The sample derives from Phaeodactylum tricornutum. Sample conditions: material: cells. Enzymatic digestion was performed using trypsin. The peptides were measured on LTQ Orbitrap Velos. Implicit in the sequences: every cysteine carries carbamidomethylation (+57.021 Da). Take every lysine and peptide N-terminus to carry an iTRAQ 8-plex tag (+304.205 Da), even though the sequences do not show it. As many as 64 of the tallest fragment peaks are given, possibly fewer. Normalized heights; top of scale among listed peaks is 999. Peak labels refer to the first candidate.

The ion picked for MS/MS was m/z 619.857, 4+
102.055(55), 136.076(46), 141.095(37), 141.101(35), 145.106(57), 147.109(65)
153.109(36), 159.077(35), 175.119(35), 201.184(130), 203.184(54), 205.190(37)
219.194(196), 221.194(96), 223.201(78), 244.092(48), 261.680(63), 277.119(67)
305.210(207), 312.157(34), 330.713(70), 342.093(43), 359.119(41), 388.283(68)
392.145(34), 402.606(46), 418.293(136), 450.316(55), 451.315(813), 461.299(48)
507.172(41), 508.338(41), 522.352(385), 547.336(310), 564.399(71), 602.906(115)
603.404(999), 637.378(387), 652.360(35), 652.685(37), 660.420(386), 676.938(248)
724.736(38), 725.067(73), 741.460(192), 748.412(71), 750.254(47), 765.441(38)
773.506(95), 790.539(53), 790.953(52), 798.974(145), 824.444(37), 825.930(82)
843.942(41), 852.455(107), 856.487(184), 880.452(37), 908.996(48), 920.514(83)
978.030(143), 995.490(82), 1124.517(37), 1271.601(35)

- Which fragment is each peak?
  {"E immonium": 102.055, "DQ internal": 244.092, "y2++": 261.680, "FE internal": 277.119, "tag ion": 305.210, "DDQ internal": 359.119, "FED internal": 392.145, "b1": 418.293, "y1": 451.315, "FEDD internal": 507.172, "y2": 522.352, "b2": 547.336, "b5++": 603.404, "y3": 637.378, "b3": 660.420, "b6++": 676.938, "b7++": 741.460, "y4-NH3": 748.412, "y4": 765.441, "b4": 773.506, "b8++": 798.974, "KFED internal": 824.444, "y9-NH3++": 843.942, "y9++": 852.455, "b9++": 856.487, "y10++": 908.996, "b10++": 920.514, "b11++": 978.030, "y6": 995.490, "y8": 1271.601}

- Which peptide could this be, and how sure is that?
  LELLKFEDDQDAK
Match probability: 0.99